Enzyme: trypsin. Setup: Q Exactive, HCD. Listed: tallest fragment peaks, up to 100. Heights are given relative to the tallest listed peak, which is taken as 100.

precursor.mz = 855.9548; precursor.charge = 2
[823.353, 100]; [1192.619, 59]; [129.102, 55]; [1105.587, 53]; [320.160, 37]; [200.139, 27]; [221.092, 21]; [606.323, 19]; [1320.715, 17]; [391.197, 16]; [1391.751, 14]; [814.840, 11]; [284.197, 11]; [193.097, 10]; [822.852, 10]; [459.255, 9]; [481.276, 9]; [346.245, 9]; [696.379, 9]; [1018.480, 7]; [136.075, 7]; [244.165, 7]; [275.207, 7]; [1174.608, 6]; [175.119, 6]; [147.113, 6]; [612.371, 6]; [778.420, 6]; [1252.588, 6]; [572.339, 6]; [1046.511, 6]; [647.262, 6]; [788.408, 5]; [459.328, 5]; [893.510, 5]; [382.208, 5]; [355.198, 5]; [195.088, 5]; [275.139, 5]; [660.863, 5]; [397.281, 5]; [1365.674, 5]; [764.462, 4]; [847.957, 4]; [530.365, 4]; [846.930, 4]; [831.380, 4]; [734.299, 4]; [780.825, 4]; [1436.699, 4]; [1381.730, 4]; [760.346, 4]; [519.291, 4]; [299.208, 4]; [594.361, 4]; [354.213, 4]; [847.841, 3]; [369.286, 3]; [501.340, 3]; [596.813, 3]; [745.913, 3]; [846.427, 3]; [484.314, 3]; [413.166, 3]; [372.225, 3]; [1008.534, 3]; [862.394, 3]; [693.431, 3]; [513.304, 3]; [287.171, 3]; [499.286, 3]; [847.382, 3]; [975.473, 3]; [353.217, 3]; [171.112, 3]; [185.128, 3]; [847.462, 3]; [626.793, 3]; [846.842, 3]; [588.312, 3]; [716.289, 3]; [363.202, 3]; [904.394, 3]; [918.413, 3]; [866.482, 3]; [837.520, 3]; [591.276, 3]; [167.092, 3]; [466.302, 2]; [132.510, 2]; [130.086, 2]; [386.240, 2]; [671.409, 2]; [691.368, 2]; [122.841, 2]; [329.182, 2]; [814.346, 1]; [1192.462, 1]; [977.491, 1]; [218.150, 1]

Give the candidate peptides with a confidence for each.
  GYVAKSPDEAYAIAKK [99%]

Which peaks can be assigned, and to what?
147.113 = y(1) | 275.207 = y(2) | 346.245 = y(3) | 459.328 = y(4) | 530.365 = y(5) | 693.431 = y(6) | 764.462 = y(7) | 893.510 = y(8) | 1008.534 = y(9) | 1105.587 = y(10) | 1192.619 = y(11) | 596.813 = y(11)^2+ | 1320.715 = y(12) | 660.863 = y(12)^2+ | 1391.751 = y(13) | 696.379 = y(13)^2+ | 745.913 = y(14)^2+ | 221.092 = b(2) | 320.160 = b(3) | 391.197 = b(4) | 519.291 = b(5) | 606.323 = b(6) | 1018.480 = b(10) | 591.276 = b(11)^2+ | 1252.588 = b(12) | 626.793 = b(12)^2+ | 1365.674 = b(13) | 1436.699 = b(14) | 129.102 = y(1)-18 | 130.086 = y(1)-17 | 1174.608 = y(11)-18 | 588.312 = b(6)-18 | 193.097 = a(2) | 363.202 = a(4) | 171.112 = int. VA | 185.128 = int. AI | 200.139 = int. AK | 287.171 = int. AKS | 299.208 = int. VAK | 386.240 = int. VAKS | 413.166 = int. PDEA | 647.262 = int. PDEAYA | 136.075 = imm(Y)